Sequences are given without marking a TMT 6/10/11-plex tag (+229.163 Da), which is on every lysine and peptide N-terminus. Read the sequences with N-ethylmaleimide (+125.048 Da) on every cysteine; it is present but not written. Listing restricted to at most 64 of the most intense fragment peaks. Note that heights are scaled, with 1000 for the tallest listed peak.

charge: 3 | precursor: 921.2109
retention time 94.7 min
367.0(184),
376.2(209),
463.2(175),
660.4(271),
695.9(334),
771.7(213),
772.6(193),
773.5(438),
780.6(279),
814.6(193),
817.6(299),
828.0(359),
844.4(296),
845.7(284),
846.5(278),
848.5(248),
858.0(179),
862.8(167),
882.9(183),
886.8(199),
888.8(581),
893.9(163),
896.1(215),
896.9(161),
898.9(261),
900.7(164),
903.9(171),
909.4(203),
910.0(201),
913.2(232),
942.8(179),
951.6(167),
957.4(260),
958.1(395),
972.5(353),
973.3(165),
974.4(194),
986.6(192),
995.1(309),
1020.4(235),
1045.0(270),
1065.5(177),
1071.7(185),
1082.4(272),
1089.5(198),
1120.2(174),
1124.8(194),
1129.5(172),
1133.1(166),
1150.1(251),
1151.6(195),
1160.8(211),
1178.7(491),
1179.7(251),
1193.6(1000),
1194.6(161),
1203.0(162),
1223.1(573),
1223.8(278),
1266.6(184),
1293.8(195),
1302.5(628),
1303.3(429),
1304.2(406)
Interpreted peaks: y(1) at 376.2; b(4) at 660.4; y(8)^2 at 695.9; b(5) at 773.5; y(10)^2 at 817.6; b(6) at 844.4; b(7) at 972.5; b(7)+i at 973.3; y(14)^2 at 995.1; b(8) at 1071.7; y(6) at 1178.7; y(6)+i at 1179.7; b(18)^2 at 1193.6; y(18)^2 at 1223.1
Candidate: SPVFIAQVGQDLVSQTEKK (confident)
Molecular formula: C116[13C]12H212N27[15N]3O36 | Calculated monoisotopic mass: 2760.5994 Da | Matched intensity: 30% | Backbone bonds with an ion: 10 of 18 | Protein's organism: Mus musculus | Observed mass: 2760.611 Da

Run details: Sample: Mus musculus. The study developed a mass spectrometric method to detect selenium incorporated into proteins in place of sulfur, focusing on thermogenic adipose tissue in mice. It examined facultative selenocysteine incorporation at cysteine sites such as UCP1 C253 and the effect of dietary selenium supplementation. The proteins were cleaved with trypsin. For these measurements the instrument was LTQ Orbitrap Velos and fragmentation was done by CID. Fragments were measured at unit resolution, so match them within 0.5 m/z.